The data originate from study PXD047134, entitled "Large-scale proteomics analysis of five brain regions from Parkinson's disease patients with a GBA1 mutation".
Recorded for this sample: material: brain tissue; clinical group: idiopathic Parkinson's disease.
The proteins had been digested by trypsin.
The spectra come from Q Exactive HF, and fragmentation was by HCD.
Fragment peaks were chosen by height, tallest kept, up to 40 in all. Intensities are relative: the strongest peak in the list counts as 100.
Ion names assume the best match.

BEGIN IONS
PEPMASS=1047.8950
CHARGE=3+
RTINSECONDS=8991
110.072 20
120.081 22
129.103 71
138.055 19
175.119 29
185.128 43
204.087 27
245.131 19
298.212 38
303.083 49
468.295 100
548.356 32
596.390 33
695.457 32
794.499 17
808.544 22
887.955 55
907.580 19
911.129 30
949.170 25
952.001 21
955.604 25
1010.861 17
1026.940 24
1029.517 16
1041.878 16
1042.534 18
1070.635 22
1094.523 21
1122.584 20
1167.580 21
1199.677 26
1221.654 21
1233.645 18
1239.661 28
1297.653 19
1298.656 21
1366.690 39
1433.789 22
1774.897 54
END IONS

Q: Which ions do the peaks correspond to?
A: {"110.072": "H immonium", "120.081": "F immonium", "175.119": "y1", "185.128": "b2", "298.212": "b3", "468.295": "y4", "548.356": "b5", "596.390": "y5", "695.457": "y6", "808.544": "y7", "887.955": "y15^2", "952.001": "y16^2", "955.604": "y8", "1041.878": "parent-H2O^3", "1070.635": "y9", "1122.584": "b10-H2O", "1167.580": "b20^2", "1199.677": "y10", "1221.654": "b11-H2O", "1239.661": "b11", "1297.653": "y22^2", "1433.789": "y12", "1774.897": "y15"}

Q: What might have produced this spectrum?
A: IAILHENFTTVKPEDAYEDFIVKPPVR
Chance of being right: 0.99
Alternatives: none

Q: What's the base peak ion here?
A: What appears at m/z 468.295 is y4, namely the last 4 residues (PPVR), charge 1+.

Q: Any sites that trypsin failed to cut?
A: No site was missed.

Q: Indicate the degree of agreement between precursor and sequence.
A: The calculated m/z equals 1047.8922; accordingly, the error equals +2.7 ppm.